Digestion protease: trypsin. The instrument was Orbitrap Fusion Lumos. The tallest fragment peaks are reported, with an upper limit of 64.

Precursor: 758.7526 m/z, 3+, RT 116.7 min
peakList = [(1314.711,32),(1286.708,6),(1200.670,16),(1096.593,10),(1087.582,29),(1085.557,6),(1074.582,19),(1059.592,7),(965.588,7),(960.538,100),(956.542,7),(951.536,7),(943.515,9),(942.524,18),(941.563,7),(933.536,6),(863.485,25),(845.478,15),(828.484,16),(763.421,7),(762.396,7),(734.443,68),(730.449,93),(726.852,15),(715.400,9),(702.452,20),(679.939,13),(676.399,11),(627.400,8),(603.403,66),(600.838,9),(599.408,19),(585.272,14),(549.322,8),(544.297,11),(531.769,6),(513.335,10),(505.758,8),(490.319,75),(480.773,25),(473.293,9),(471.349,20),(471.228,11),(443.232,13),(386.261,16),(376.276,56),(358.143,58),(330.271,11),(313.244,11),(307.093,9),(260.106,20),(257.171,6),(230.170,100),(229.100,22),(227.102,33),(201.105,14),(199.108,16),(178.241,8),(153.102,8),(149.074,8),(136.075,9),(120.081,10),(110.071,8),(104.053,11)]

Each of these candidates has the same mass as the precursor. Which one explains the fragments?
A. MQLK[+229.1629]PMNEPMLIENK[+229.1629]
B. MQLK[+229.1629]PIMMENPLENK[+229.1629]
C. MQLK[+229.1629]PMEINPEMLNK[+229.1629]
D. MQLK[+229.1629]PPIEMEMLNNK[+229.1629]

MQLK[+229.1629]PMEINPEMLNK[+229.1629], labeled C. Matched b and y ions: 5 for A, 5 for B, 16 for C and 5 for D.

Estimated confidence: 99%
Marked peaks: 104.053 [immonium M], 199.108 [internal PE-CO], 201.105 [internal PM-CO], 227.102 [internal PE], 229.100 [internal PM], 230.170 [tag ion], 260.106 [b2], 358.143 [internal PME], 376.276 [y1], 471.228 [internal PMEI], 471.349 [internal LK[+229.1629]], 473.293 [y2-NH3], 480.773 [y6(2+)], 490.319 [y2], 544.297 [b7(2+)], 585.272 [internal PMEIN], 599.408 [internal QLK[+229.1629]], 600.838 [b8(2+)], 603.403 [y3], 702.452 [a4], 715.400 [internal K[+229.1629]PME], 730.449 [b4], 734.443 [y4], 762.396 [b11-NH3(2+)], 845.478 [y5-H2O], 863.485 [y5], 942.524 [y6-H2O], 943.515 [y6-NH3], 951.536 [y12(2+)], 960.538 [y6], 1059.592 [a7], 1074.582 [y7], 1087.582 [b7], 1200.670 [b8], 1286.708 [a9], 1314.711 [b9]